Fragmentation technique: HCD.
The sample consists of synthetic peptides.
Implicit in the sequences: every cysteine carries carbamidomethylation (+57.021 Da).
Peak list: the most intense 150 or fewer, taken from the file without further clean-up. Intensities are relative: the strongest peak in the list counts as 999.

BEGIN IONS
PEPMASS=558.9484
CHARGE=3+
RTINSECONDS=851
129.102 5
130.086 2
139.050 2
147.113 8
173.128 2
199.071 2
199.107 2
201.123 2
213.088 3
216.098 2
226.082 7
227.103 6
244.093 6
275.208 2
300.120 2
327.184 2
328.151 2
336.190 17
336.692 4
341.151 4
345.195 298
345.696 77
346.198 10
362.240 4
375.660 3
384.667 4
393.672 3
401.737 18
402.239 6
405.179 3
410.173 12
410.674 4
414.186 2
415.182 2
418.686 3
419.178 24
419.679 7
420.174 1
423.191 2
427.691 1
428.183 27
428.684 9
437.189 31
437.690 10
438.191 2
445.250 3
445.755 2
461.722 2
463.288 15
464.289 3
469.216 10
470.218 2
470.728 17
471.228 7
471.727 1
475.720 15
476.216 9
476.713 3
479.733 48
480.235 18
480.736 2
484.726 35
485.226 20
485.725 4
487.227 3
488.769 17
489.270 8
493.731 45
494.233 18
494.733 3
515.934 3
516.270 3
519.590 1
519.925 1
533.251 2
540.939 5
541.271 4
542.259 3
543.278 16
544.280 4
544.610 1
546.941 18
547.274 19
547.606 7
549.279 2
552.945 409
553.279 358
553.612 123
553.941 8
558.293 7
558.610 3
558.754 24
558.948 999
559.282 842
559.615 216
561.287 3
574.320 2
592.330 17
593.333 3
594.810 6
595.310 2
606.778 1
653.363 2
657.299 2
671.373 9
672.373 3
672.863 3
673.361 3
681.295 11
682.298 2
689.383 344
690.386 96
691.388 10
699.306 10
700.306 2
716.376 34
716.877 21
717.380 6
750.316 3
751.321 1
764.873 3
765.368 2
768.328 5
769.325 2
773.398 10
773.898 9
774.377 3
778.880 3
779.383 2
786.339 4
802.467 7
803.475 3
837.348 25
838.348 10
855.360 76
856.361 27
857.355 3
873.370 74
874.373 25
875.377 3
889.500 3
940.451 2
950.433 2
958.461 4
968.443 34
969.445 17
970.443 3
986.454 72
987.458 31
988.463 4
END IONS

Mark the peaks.
- y1, 147.113
- y2, 275.208
- y3, 362.240
- y4, 463.288
- y5, 592.330
- y6, 689.383
- y6++, 345.195
- y7, 802.467
- y7++, 401.737
- y8, 889.500
- y8++, 445.250
- y9++, 488.769
- y11++, 594.810
- y12++, 672.863
- y13++, 716.376
- y14++, 773.398
- y14+++, 515.934
- b2, 244.093
- b4, 487.227
- b6, 699.306
- b7, 786.339
- b7++, 393.672
- b8, 873.370
- b8++, 437.189
- b9, 986.454
- b9++, 493.731
- b10++, 542.259
- b11++, 606.778
- b12++, 657.299
- b14++, 764.873
- y1-H2O, 129.102
- y1-NH3, 130.086
- y5-H2O, 574.320
- y6-H2O, 671.373
- y6-H2O++, 336.190
- b2-H2O, 226.082
- b4-H2O, 469.216
- b6-H2O, 681.295
- b6-H2O++, 341.151
- b7-H2O, 768.328
- b7-H2O++, 384.667
- b8-H2O, 855.360
- b8-H2O++, 428.183
- b9-H2O, 968.443
- b9-H2O++, 484.726
- b10-H2O++, 533.251
- a2, 216.098
- a9, 958.461
- p-H2O+++, 552.945
- p+++, 558.948
- internal-SL-CO, 173.128
- internal-PE-CO, 199.107
- internal-SL, 201.123
- internal-PD, 213.088
- internal-PE, 227.103
- internal-PDS, 300.120
- internal-PET, 328.151
- internal-PETS, 415.182
- internal-PETSK, 543.278
- y6-H2O++ isotope, 336.692
- y6++ isotope, 345.696
- y6++ 2nd isotope, 346.198
- y7++ isotope, 402.239
- b8-H2O++ isotope, 428.684
- b8++ isotope, 437.690
- b8++ 2nd isotope, 438.191
- y8++ isotope, 445.755
- y4 isotope, 464.289
- b4-H2O isotope, 470.218
- b9-H2O++ isotope, 485.226
- b9-H2O++ 2nd isotope, 485.725
- y9++ isotope, 489.270
- b9++ isotope, 494.233
- b9++ 2nd isotope, 494.733
- y14+++ isotope, 516.270
- internal-PETSK isotope, 544.280
- p-H2O+++ isotope, 553.279
- p-H2O+++ 2nd isotope, 553.612
- p+++ isotope, 559.282
- p+++ 2nd isotope, 559.615
- y5 isotope, 593.333
- y11++ isotope, 595.310
- y6-H2O isotope, 672.373
- y12++ isotope, 673.361
- b6-H2O isotope, 682.298
- y6 isotope, 690.386
- y6 2nd isotope, 691.388
- b6 isotope, 700.306
- y13++ isotope, 716.877
- y13++ 2nd isotope, 717.380
- b14++ isotope, 765.368
- b7-H2O isotope, 769.325
- y14++ isotope, 773.898
- y7 isotope, 803.475
- b8-H2O isotope, 856.361
- b8 isotope, 874.373
- b8 2nd isotope, 875.377
- b9-H2O isotope, 969.445
- b9-H2O 2nd isotope, 970.443
- b9 isotope, 987.458
- b9 2nd isotope, 988.463

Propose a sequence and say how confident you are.
ENSRPDSSLPETSKK
Confidence: 0.99